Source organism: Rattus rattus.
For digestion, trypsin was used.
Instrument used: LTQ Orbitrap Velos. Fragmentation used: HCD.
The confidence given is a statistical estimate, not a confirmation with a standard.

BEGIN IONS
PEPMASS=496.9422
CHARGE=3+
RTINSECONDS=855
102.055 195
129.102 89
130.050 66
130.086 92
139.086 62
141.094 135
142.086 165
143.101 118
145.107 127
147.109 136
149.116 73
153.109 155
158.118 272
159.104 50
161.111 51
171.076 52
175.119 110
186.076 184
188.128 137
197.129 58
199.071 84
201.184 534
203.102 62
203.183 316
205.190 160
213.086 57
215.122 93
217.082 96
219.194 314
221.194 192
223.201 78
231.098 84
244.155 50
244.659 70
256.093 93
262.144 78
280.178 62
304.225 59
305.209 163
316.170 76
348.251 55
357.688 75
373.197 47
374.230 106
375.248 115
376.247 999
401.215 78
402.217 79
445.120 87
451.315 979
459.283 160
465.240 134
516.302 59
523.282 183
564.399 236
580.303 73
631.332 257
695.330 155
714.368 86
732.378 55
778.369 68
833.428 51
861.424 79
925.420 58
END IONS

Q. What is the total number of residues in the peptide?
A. It contains 8 residues.

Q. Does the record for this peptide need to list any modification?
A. Yes, namely an iTRAQ 8-plex tag on the N-terminus, oxidation on M2 and an iTRAQ 8-plex tag on K8.

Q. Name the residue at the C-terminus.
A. Lysine, i.e. K.

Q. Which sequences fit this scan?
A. (itraq8)-AM(ox)GDTEIK(itraq8) - high

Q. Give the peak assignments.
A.
b_1	376.247
y_1	451.315
b_4-CH4SO	631.332
y_2	564.399
imm(E)	102.055
b_2	523.282
cleaved tag	305.209
b_2-CH4SO	459.283
b_4	695.330
b_6-CH4SO	861.424
b_3	580.303
b_5-H2O	778.369
b_3-CH4SO	516.302
b_6	925.420
b_5-CH4SO	732.378
a_1	348.251

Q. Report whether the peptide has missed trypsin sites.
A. None.

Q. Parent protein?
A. Coatomer subunit beta' (Copb2, O35142, Rattus norvegicus), residues 329 to 336.